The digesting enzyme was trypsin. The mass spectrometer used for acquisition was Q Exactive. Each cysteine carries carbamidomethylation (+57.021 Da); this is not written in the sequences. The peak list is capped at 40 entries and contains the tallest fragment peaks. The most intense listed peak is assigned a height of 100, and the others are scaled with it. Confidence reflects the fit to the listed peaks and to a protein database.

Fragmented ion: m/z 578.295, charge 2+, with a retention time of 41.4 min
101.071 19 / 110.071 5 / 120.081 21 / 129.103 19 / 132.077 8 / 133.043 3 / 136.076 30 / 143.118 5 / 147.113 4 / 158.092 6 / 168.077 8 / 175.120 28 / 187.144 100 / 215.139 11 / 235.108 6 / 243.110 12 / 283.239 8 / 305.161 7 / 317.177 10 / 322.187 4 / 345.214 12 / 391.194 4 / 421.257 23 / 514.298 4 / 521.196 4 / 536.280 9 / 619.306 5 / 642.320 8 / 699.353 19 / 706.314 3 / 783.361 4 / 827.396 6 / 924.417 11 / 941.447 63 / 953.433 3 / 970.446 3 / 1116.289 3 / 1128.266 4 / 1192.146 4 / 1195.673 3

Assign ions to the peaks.
- 175.12: y1 +R
- 322.19: y2 +F
- 421.26: y3 +V
- 536.28: y4 +D
- 699.35: y5 +Y
- 827.40: y6 +Q
- 941.45: y7 +N
- 215.14: b2 +TI
- 158.09: y1-NH3
- 305.16: y2-NH3
- 924.42: y7-NH3
- 187.14: a2
- 243.11: internal NQ
- 521.20: internal NQYD
- 101.07: immonium Q
- 120.08: immonium F
- 136.08: immonium Y

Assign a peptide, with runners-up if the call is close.
1. TINQYDVFR [99%]

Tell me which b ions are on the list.
b2.